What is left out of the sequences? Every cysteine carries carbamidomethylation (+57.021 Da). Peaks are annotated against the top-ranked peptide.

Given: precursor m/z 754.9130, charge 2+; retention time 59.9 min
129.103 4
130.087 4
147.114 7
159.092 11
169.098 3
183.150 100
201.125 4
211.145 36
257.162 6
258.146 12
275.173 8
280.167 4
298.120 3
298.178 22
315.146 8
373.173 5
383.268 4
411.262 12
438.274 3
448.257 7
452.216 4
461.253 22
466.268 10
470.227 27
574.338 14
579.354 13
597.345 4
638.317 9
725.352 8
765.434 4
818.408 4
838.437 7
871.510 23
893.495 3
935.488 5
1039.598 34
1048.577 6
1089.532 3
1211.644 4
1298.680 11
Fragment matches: 147.114 [y1 +K]; 275.173 [y2 +Q]; 461.253 [y3 +W]; 574.338 [y4 +I]; 871.510 [y7 +PTV]; 1039.598 [y9 +PA]; 1211.644 [y11 +GD]; 1298.680 [y12 +S]; 211.145 [b2 +PI]; 298.178 [b3 +S]; 470.227 [b5 +GD]; 638.317 [b7 +PA]; 935.488 [b10 +PTV]; 1048.577 [b11 +I]; 129.103 [y1-H2O]; 130.087 [y1-NH3]; 257.162 [y2-H2O]; 258.146 [y2-NH3]; 280.167 [b3-H2O]; 452.216 [b5-H2O]; 818.408 [b9-H2O]; 183.150 [a2]; 169.098 [internal-PA]; 201.125 [internal-IS]; 315.146 [internal-WQ]; 373.173 [internal-ISGD]; 411.262 [internal-PTVI]; 466.268 [internal-PAPTV]; 579.354 [internal-PAPTVI]; 597.345 [internal-PTVIW]; 159.092 [imm W]
Candidates, best first:
1. PISGDPAPTVIWQK	0.99
Elemental formula: C70H109N17O20
Monoisotopic mass: 1507.8035 Da
Precursor mass error: +5.3 ppm
Share of listed intensity explained: 91%
Bond coverage: 8 of 13
Organism: Homo sapiens
Order taken from the database: P1-I2, G4-D5, P6-A7, P8-V10

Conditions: Organism of origin: Homo sapiens. The data were collected using HCD fragmentation.